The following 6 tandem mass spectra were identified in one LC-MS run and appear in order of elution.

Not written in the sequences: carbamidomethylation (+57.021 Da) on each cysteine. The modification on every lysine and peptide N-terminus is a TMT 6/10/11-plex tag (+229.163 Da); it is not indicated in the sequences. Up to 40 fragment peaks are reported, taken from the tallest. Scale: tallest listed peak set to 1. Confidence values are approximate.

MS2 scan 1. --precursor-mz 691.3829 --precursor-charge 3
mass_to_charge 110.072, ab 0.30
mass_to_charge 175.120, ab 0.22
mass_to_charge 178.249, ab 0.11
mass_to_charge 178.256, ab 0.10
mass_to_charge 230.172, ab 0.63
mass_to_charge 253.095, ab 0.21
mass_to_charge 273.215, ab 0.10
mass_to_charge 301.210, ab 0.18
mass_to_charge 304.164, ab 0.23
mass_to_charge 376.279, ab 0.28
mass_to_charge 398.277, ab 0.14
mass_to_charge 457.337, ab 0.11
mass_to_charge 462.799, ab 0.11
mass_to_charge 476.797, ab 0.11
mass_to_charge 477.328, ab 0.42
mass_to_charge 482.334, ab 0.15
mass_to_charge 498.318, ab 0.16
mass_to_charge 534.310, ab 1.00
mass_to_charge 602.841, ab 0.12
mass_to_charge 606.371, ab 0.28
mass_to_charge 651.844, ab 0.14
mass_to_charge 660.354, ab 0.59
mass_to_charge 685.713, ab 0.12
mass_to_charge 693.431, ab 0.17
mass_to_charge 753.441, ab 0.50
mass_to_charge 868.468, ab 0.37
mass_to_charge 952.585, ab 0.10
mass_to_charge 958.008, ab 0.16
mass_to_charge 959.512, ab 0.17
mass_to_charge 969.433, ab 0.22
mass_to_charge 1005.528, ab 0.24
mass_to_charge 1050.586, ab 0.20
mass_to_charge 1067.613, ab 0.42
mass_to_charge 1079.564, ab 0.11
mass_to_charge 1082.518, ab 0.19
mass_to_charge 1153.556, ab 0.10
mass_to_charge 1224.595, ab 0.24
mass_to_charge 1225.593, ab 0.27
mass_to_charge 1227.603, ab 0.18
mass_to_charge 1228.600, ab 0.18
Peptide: LRPNIEDHDFETK (firm)
Modifications: only the fixed ones; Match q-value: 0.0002; Order not fixed by the main ion series: L1-E6
Labelled peaks:
mass_to_charge 110.072, ab 0.30, assignment immonium H
mass_to_charge 175.120, ab 0.22, assignment unknown
mass_to_charge 178.249, ab 0.11, assignment unknown
mass_to_charge 178.256, ab 0.10, assignment unknown
mass_to_charge 230.172, ab 0.63, assignment tag ion
mass_to_charge 253.095, ab 0.21, assignment int. DH
mass_to_charge 273.215, ab 0.10, assignment unknown
mass_to_charge 301.210, ab 0.18, assignment unknown
mass_to_charge 304.164, ab 0.23, assignment unknown
mass_to_charge 376.279, ab 0.28, assignment y1
mass_to_charge 398.277, ab 0.14, assignment unknown
mass_to_charge 457.337, ab 0.11, assignment unknown
mass_to_charge 462.799, ab 0.11, assignment unknown
mass_to_charge 476.797, ab 0.11, assignment b6^2
mass_to_charge 477.328, ab 0.42, assignment y2
mass_to_charge 482.334, ab 0.15, assignment b2-NH3
mass_to_charge 498.318, ab 0.16, assignment unknown
mass_to_charge 534.310, ab 1.00, assignment b7^2
mass_to_charge 602.841, ab 0.12, assignment b8^2
mass_to_charge 606.371, ab 0.28, assignment y3
mass_to_charge 651.844, ab 0.14, assignment b9-NH3^2
mass_to_charge 660.354, ab 0.59, assignment b9^2
mass_to_charge 685.713, ab 0.12, assignment parent-NH3^3
mass_to_charge 693.431, ab 0.17, assignment b4-NH3
mass_to_charge 753.441, ab 0.50, assignment y4
mass_to_charge 868.468, ab 0.37, assignment y5
mass_to_charge 952.585, ab 0.10, assignment b6
mass_to_charge 958.008, ab 0.16, assignment unknown
mass_to_charge 959.512, ab 0.17, assignment unknown
mass_to_charge 969.433, ab 0.22, assignment unknown
mass_to_charge 1005.528, ab 0.24, assignment y6
mass_to_charge 1050.586, ab 0.20, assignment b7-NH3
mass_to_charge 1067.613, ab 0.42, assignment b7
mass_to_charge 1079.564, ab 0.11, assignment unknown
mass_to_charge 1082.518, ab 0.19, assignment unknown
mass_to_charge 1153.556, ab 0.10, assignment unknown
mass_to_charge 1224.595, ab 0.24, assignment unknown
mass_to_charge 1225.593, ab 0.27, assignment unknown
mass_to_charge 1227.603, ab 0.18, assignment unknown
mass_to_charge 1228.600, ab 0.18, assignment unknown

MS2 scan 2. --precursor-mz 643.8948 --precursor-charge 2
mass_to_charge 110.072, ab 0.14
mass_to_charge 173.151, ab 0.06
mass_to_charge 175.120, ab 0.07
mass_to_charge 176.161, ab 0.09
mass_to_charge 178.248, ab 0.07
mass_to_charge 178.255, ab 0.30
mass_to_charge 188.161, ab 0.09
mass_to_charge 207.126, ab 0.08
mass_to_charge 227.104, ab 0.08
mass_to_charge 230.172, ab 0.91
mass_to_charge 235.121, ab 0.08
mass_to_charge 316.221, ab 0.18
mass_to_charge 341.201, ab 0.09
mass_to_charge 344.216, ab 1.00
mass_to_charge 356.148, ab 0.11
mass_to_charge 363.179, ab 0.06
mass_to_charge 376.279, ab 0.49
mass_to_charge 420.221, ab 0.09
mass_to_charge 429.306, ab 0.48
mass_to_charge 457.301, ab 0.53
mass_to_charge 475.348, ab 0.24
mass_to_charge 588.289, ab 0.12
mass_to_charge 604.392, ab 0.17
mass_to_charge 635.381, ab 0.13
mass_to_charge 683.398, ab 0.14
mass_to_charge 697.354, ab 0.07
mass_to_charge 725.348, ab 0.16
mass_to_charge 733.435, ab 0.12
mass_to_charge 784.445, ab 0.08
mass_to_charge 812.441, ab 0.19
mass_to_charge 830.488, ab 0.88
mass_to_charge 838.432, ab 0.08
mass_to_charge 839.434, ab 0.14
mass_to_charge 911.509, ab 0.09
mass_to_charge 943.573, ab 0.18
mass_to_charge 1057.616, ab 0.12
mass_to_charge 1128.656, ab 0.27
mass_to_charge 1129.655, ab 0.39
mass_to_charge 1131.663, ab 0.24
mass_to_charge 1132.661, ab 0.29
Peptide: NLPEEVK (firm)
Modifications: only the fixed ones; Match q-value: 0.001; Order not fixed by the main ion series: none
Labelled peaks:
mass_to_charge 110.072, ab 0.14, assignment unknown
mass_to_charge 173.151, ab 0.06, assignment unknown
mass_to_charge 175.120, ab 0.07, assignment unknown
mass_to_charge 176.161, ab 0.09, assignment unknown
mass_to_charge 178.248, ab 0.07, assignment unknown
mass_to_charge 178.255, ab 0.30, assignment unknown
mass_to_charge 188.161, ab 0.09, assignment unknown
mass_to_charge 207.126, ab 0.08, assignment unknown
mass_to_charge 227.104, ab 0.08, assignment int. PE
mass_to_charge 230.172, ab 0.91, assignment tag ion
mass_to_charge 235.121, ab 0.08, assignment unknown
mass_to_charge 316.221, ab 0.18, assignment a1
mass_to_charge 341.201, ab 0.09, assignment unknown
mass_to_charge 344.216, ab 1.00, assignment b1
mass_to_charge 356.148, ab 0.11, assignment int. PEE
mass_to_charge 363.179, ab 0.06, assignment unknown
mass_to_charge 376.279, ab 0.49, assignment y1
mass_to_charge 420.221, ab 0.09, assignment unknown
mass_to_charge 429.306, ab 0.48, assignment a2
mass_to_charge 457.301, ab 0.53, assignment b2
mass_to_charge 475.348, ab 0.24, assignment y2
mass_to_charge 588.289, ab 0.12, assignment unknown
mass_to_charge 604.392, ab 0.17, assignment y3
mass_to_charge 635.381, ab 0.13, assignment parent-NH3^2
mass_to_charge 683.398, ab 0.14, assignment b4
mass_to_charge 697.354, ab 0.07, assignment unknown
mass_to_charge 725.348, ab 0.16, assignment unknown
mass_to_charge 733.435, ab 0.12, assignment y4
mass_to_charge 784.445, ab 0.08, assignment a5
mass_to_charge 812.441, ab 0.19, assignment b5
mass_to_charge 830.488, ab 0.88, assignment y5
mass_to_charge 838.432, ab 0.08, assignment unknown
mass_to_charge 839.434, ab 0.14, assignment unknown
mass_to_charge 911.509, ab 0.09, assignment b6
mass_to_charge 943.573, ab 0.18, assignment y6
mass_to_charge 1057.616, ab 0.12, assignment unknown
mass_to_charge 1128.656, ab 0.27, assignment unknown
mass_to_charge 1129.655, ab 0.39, assignment unknown
mass_to_charge 1131.663, ab 0.24, assignment unknown
mass_to_charge 1132.661, ab 0.29, assignment unknown

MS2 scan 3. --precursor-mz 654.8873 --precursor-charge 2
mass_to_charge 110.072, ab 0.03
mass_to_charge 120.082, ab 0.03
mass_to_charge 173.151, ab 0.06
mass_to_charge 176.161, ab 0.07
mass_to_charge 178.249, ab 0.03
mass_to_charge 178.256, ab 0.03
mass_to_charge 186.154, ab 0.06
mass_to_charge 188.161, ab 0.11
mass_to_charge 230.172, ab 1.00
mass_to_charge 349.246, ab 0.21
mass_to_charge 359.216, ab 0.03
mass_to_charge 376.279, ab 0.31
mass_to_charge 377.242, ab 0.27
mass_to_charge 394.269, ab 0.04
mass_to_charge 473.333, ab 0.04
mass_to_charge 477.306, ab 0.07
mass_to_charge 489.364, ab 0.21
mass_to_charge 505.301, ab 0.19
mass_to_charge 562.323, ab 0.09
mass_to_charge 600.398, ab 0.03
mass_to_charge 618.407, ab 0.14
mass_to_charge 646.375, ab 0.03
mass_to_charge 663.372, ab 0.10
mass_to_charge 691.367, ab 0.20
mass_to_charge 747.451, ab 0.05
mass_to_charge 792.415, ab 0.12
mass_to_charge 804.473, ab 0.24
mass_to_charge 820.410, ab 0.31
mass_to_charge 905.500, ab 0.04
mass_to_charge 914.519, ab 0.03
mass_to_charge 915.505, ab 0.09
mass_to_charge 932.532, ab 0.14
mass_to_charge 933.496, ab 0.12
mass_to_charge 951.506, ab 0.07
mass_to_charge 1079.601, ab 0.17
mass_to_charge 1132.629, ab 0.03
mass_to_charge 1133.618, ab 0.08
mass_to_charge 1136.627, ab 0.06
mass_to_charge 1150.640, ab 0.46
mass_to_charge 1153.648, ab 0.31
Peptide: FQGEELK (firm)
Modifications: only the fixed ones; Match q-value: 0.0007; Order not fixed by the main ion series: none
Labelled peaks:
mass_to_charge 110.072, ab 0.03, assignment unknown
mass_to_charge 120.082, ab 0.03, assignment immonium F
mass_to_charge 173.151, ab 0.06, assignment unknown
mass_to_charge 176.161, ab 0.07, assignment unknown
mass_to_charge 178.249, ab 0.03, assignment unknown
mass_to_charge 178.256, ab 0.03, assignment unknown
mass_to_charge 186.154, ab 0.06, assignment unknown
mass_to_charge 188.161, ab 0.11, assignment unknown
mass_to_charge 230.172, ab 1.00, assignment tag ion
mass_to_charge 349.246, ab 0.21, assignment a1
mass_to_charge 359.216, ab 0.03, assignment unknown
mass_to_charge 376.279, ab 0.31, assignment y1
mass_to_charge 377.242, ab 0.27, assignment b1
mass_to_charge 394.269, ab 0.04, assignment unknown
mass_to_charge 473.333, ab 0.04, assignment unknown
mass_to_charge 477.306, ab 0.07, assignment a2
mass_to_charge 489.364, ab 0.21, assignment y2
mass_to_charge 505.301, ab 0.19, assignment b2
mass_to_charge 562.323, ab 0.09, assignment b3
mass_to_charge 600.398, ab 0.03, assignment y3-H2O
mass_to_charge 618.407, ab 0.14, assignment y3
mass_to_charge 646.375, ab 0.03, assignment parent-NH3^2
mass_to_charge 663.372, ab 0.10, assignment a4
mass_to_charge 691.367, ab 0.20, assignment b4
mass_to_charge 747.451, ab 0.05, assignment y4
mass_to_charge 792.415, ab 0.12, assignment a5
mass_to_charge 804.473, ab 0.24, assignment y5
mass_to_charge 820.410, ab 0.31, assignment b5
mass_to_charge 905.500, ab 0.04, assignment a6
mass_to_charge 914.519, ab 0.03, assignment y6-H2O
mass_to_charge 915.505, ab 0.09, assignment y6-NH3
mass_to_charge 932.532, ab 0.14, assignment y6
mass_to_charge 933.496, ab 0.12, assignment b6
mass_to_charge 951.506, ab 0.07, assignment unknown
mass_to_charge 1079.601, ab 0.17, assignment unknown
mass_to_charge 1132.629, ab 0.03, assignment unknown
mass_to_charge 1133.618, ab 0.08, assignment unknown
mass_to_charge 1136.627, ab 0.06, assignment unknown
mass_to_charge 1150.640, ab 0.46, assignment unknown
mass_to_charge 1153.648, ab 0.31, assignment unknown

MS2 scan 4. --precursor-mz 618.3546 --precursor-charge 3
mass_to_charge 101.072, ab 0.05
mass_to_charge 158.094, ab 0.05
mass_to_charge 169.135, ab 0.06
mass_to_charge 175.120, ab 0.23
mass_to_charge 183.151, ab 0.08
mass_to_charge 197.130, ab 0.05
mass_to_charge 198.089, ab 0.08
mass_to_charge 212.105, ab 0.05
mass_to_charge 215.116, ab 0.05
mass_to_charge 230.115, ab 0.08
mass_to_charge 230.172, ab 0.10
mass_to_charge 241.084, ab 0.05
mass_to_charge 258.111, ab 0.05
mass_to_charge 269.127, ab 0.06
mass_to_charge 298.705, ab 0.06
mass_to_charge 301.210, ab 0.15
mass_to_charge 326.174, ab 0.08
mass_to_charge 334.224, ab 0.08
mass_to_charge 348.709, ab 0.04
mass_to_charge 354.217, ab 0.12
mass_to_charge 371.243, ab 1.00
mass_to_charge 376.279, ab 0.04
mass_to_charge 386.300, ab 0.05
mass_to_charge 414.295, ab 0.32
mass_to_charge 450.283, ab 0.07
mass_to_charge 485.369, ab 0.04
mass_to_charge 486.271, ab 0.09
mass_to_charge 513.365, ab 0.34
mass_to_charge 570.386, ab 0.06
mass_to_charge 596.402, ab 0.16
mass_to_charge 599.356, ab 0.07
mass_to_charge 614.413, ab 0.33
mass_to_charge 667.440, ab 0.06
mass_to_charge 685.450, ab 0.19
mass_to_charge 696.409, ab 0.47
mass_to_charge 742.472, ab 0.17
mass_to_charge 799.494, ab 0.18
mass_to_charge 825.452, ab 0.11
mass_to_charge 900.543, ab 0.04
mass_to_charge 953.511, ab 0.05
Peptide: ALVTAGGTQEPLDPVR (firm)
Modifications: only the fixed ones; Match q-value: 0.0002; Order not fixed by the main ion series: P14-V15
Labelled peaks:
mass_to_charge 101.072, ab 0.05, assignment immonium Q
mass_to_charge 158.094, ab 0.05, assignment y1-NH3
mass_to_charge 169.135, ab 0.06, assignment int. PV-CO
mass_to_charge 175.120, ab 0.23, assignment y1
mass_to_charge 183.151, ab 0.08, assignment unknown
mass_to_charge 197.130, ab 0.05, assignment int. PV
mass_to_charge 198.089, ab 0.08, assignment unknown
mass_to_charge 212.105, ab 0.05, assignment int. TQ-H2O
mass_to_charge 215.116, ab 0.05, assignment unknown
mass_to_charge 230.115, ab 0.08, assignment int. TQ
mass_to_charge 230.172, ab 0.10, assignment tag ion
mass_to_charge 241.084, ab 0.05, assignment unknown
mass_to_charge 258.111, ab 0.05, assignment int. QE
mass_to_charge 269.127, ab 0.06, assignment unknown
mass_to_charge 298.705, ab 0.06, assignment unknown
mass_to_charge 301.210, ab 0.15, assignment b1
mass_to_charge 326.174, ab 0.08, assignment int. PLD
mass_to_charge 334.224, ab 0.08, assignment unknown
mass_to_charge 348.709, ab 0.04, assignment y6^2
mass_to_charge 354.217, ab 0.12, assignment y3-NH3
mass_to_charge 371.243, ab 1.00, assignment y3
mass_to_charge 376.279, ab 0.04, assignment unknown
mass_to_charge 386.300, ab 0.05, assignment a2
mass_to_charge 414.295, ab 0.32, assignment b2
mass_to_charge 450.283, ab 0.07, assignment unknown
mass_to_charge 485.369, ab 0.04, assignment a3
mass_to_charge 486.271, ab 0.09, assignment y4
mass_to_charge 513.365, ab 0.34, assignment b3
mass_to_charge 570.386, ab 0.06, assignment unknown
mass_to_charge 596.402, ab 0.16, assignment b4-H2O
mass_to_charge 599.356, ab 0.07, assignment y5
mass_to_charge 614.413, ab 0.33, assignment b4
mass_to_charge 667.440, ab 0.06, assignment b5-H2O
mass_to_charge 685.450, ab 0.19, assignment b5
mass_to_charge 696.409, ab 0.47, assignment y6
mass_to_charge 742.472, ab 0.17, assignment b6
mass_to_charge 799.494, ab 0.18, assignment b7
mass_to_charge 825.452, ab 0.11, assignment y7
mass_to_charge 900.543, ab 0.04, assignment b8
mass_to_charge 953.511, ab 0.05, assignment y8

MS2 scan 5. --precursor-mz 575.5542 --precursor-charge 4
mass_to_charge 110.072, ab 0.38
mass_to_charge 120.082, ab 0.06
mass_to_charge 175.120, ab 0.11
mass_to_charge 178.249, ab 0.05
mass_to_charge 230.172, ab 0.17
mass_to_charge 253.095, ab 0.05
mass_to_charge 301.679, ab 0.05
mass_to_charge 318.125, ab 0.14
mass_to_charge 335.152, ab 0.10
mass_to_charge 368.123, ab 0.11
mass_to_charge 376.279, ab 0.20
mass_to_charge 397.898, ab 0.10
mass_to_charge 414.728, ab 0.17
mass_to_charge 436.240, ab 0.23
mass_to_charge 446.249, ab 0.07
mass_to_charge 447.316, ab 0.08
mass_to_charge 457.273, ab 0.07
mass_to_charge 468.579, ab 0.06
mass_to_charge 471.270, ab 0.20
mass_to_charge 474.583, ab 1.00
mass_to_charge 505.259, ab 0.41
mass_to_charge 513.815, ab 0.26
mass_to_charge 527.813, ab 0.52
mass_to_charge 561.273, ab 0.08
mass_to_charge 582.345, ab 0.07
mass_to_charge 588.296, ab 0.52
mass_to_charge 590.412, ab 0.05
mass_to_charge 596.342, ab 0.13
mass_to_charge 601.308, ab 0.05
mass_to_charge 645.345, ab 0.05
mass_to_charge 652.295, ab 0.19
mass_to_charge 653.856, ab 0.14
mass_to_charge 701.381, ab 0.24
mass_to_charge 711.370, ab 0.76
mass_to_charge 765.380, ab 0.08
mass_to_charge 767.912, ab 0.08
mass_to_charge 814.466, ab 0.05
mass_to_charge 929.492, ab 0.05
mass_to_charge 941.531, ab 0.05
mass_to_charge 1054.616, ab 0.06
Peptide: TDRPELIHDDLLM(ox)GICR (firm)
Modifications: oxidation on M13; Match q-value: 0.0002; Order not fixed by the main ion series: T1-D2, P4-E5, G14-I15
Labelled peaks:
mass_to_charge 110.072, ab 0.38, assignment immonium H
mass_to_charge 120.082, ab 0.06, assignment unknown
mass_to_charge 175.120, ab 0.11, assignment y1
mass_to_charge 178.249, ab 0.05, assignment unknown
mass_to_charge 230.172, ab 0.17, assignment tag ion
mass_to_charge 253.095, ab 0.05, assignment int. HD
mass_to_charge 301.679, ab 0.05, assignment b3^2
mass_to_charge 318.125, ab 0.14, assignment y2-NH3
mass_to_charge 335.152, ab 0.10, assignment y2
mass_to_charge 368.123, ab 0.11, assignment int. HDD
mass_to_charge 376.279, ab 0.20, assignment unknown
mass_to_charge 397.898, ab 0.10, assignment b8^3
mass_to_charge 414.728, ab 0.17, assignment b5^2
mass_to_charge 436.240, ab 0.23, assignment b9^3
mass_to_charge 446.249, ab 0.07, assignment b2
mass_to_charge 447.316, ab 0.08, assignment unknown
mass_to_charge 457.273, ab 0.07, assignment unknown
mass_to_charge 468.579, ab 0.06, assignment unknown
mass_to_charge 471.270, ab 0.20, assignment b6^2
mass_to_charge 474.583, ab 1.00, assignment b10^3
mass_to_charge 505.259, ab 0.41, assignment y4
mass_to_charge 513.815, ab 0.26, assignment unknown
mass_to_charge 527.813, ab 0.52, assignment b7^2
mass_to_charge 561.273, ab 0.08, assignment unknown
mass_to_charge 582.345, ab 0.07, assignment unknown
mass_to_charge 588.296, ab 0.52, assignment y5-CH4SO
mass_to_charge 590.412, ab 0.05, assignment unknown
mass_to_charge 596.342, ab 0.13, assignment b8^2
mass_to_charge 601.308, ab 0.05, assignment unknown
mass_to_charge 645.345, ab 0.05, assignment b9-NH3^2
mass_to_charge 652.295, ab 0.19, assignment y5
mass_to_charge 653.856, ab 0.14, assignment b9^2
mass_to_charge 701.381, ab 0.24, assignment y6-CH4SO
mass_to_charge 711.370, ab 0.76, assignment b10^2
mass_to_charge 765.380, ab 0.08, assignment y6
mass_to_charge 767.912, ab 0.08, assignment b11^2
mass_to_charge 814.466, ab 0.05, assignment y7-CH4SO
mass_to_charge 929.492, ab 0.05, assignment y8-CH4SO
mass_to_charge 941.531, ab 0.05, assignment b6
mass_to_charge 1054.616, ab 0.06, assignment b7

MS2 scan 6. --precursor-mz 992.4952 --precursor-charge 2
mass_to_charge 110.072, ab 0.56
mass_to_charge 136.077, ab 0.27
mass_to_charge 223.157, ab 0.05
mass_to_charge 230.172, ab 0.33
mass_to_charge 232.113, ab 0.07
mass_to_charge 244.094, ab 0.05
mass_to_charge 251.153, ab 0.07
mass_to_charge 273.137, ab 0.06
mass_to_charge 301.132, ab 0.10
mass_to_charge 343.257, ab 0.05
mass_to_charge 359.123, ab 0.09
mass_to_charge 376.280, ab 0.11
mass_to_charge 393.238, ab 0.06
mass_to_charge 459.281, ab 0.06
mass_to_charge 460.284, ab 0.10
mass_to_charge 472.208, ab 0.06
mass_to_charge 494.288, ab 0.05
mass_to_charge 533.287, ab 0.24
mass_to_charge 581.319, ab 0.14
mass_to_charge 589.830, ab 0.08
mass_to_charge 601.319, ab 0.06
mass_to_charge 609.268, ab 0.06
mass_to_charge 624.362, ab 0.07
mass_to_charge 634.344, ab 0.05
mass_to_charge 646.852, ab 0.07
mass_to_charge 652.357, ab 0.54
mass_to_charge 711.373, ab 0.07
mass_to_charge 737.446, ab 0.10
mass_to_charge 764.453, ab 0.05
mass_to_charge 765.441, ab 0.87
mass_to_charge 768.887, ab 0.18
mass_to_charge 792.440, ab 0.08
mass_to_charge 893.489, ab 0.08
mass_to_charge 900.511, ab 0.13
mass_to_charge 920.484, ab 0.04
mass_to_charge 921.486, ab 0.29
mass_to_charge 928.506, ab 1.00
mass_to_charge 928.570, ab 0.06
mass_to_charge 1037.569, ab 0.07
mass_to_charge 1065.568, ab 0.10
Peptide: YTSAIYHLNEDLCVG (firm)
Modifications: only the fixed ones; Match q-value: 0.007; Order not fixed by the main ion series: L12-G15
Labelled peaks:
mass_to_charge 110.072, ab 0.56, assignment immonium H
mass_to_charge 136.077, ab 0.27, assignment immonium Y
mass_to_charge 223.157, ab 0.05, assignment int. HL-CO
mass_to_charge 230.172, ab 0.33, assignment tag ion
mass_to_charge 232.113, ab 0.07, assignment unknown
mass_to_charge 244.094, ab 0.05, assignment int. NE
mass_to_charge 251.153, ab 0.07, assignment int. HL
mass_to_charge 273.137, ab 0.06, assignment int. YH-CO
mass_to_charge 301.132, ab 0.10, assignment int. YH
mass_to_charge 343.257, ab 0.05, assignment unknown
mass_to_charge 359.123, ab 0.09, assignment int. NED
mass_to_charge 376.280, ab 0.11, assignment unknown
mass_to_charge 393.238, ab 0.06, assignment b1
mass_to_charge 459.281, ab 0.06, assignment unknown
mass_to_charge 460.284, ab 0.10, assignment unknown
mass_to_charge 472.208, ab 0.06, assignment int. LNED
mass_to_charge 494.288, ab 0.05, assignment b2
mass_to_charge 533.287, ab 0.24, assignment b7^2
mass_to_charge 581.319, ab 0.14, assignment b3
mass_to_charge 589.830, ab 0.08, assignment b8^2
mass_to_charge 601.319, ab 0.06, assignment unknown
mass_to_charge 609.268, ab 0.06, assignment unknown
mass_to_charge 624.362, ab 0.07, assignment a4
mass_to_charge 634.344, ab 0.05, assignment b4-H2O
mass_to_charge 646.852, ab 0.07, assignment b9^2
mass_to_charge 652.357, ab 0.54, assignment b4
mass_to_charge 711.373, ab 0.07, assignment b10^2
mass_to_charge 737.446, ab 0.10, assignment a5
mass_to_charge 764.453, ab 0.05, assignment unknown
mass_to_charge 765.441, ab 0.87, assignment b5
mass_to_charge 768.887, ab 0.18, assignment b11^2
mass_to_charge 792.440, ab 0.08, assignment unknown
mass_to_charge 893.489, ab 0.08, assignment unknown
mass_to_charge 900.511, ab 0.13, assignment a6
mass_to_charge 920.484, ab 0.04, assignment unknown
mass_to_charge 921.486, ab 0.29, assignment unknown
mass_to_charge 928.506, ab 1.00, assignment b6
mass_to_charge 928.570, ab 0.06, assignment unknown
mass_to_charge 1037.569, ab 0.07, assignment a7
mass_to_charge 1065.568, ab 0.10, assignment b7

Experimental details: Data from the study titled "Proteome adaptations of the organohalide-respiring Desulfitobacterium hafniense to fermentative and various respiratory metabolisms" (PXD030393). The sample analysed here came from Desulfitobacterium hafniense DCB-2. Enzyme used for proteolysis: trypsin. Instrument: Orbitrap Fusion Lumos; fragmentation: HCD.